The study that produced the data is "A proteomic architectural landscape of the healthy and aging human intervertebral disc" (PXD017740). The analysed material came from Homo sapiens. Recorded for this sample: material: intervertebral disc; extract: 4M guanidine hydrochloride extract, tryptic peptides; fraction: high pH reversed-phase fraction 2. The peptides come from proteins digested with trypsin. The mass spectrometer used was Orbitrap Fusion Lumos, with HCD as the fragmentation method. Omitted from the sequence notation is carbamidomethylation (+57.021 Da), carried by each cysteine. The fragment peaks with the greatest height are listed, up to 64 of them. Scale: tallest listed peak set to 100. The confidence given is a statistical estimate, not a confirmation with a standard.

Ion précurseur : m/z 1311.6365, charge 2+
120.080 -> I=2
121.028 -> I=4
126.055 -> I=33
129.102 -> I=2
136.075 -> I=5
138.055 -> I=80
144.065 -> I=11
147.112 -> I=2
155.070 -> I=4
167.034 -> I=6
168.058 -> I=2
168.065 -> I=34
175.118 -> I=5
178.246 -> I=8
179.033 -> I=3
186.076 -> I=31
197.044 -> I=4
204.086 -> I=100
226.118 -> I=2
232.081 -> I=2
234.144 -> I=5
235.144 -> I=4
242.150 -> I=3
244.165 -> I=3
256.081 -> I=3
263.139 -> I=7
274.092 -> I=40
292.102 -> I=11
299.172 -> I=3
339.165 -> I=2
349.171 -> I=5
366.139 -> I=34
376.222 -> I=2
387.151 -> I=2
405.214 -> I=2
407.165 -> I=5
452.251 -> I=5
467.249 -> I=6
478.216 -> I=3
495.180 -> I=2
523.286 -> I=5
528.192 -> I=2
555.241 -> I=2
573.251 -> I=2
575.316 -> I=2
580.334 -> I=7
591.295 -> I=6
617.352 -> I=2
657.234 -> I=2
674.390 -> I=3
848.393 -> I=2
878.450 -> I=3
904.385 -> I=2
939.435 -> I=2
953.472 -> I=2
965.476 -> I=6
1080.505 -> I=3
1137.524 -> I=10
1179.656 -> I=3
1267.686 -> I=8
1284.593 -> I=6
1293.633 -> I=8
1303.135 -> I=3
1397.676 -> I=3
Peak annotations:
Imm-F	120.080
y1-H2O+	129.102
Imm-Y	136.075
y1+	147.112
y2+	234.144
a2+	235.144
b2+	263.139
y3+	349.171
b3+	376.222
y4+	478.216
y5+	591.295
b6+	674.390
y8+	878.450
y9+	965.476
y10+	1080.505
y11+	1137.524
y12+	1284.593
y13+	1397.676
Match: VYLQGLIDCYLFGN[+0.9840]SSTVLEDSK
Certainty: probable
Formula: C117H180N26O40S
Theoretical neutral mass: 2621.2571 Da
Mass error: +0.5 ppm
Intensity explained: 13%
Cleavages seen: 14 of 22
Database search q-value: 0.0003
Measured neutral mass: 2621.258 Da
Stretches of unproven order: V1-Y2, Q4-L6, I7-Y10, S16-V18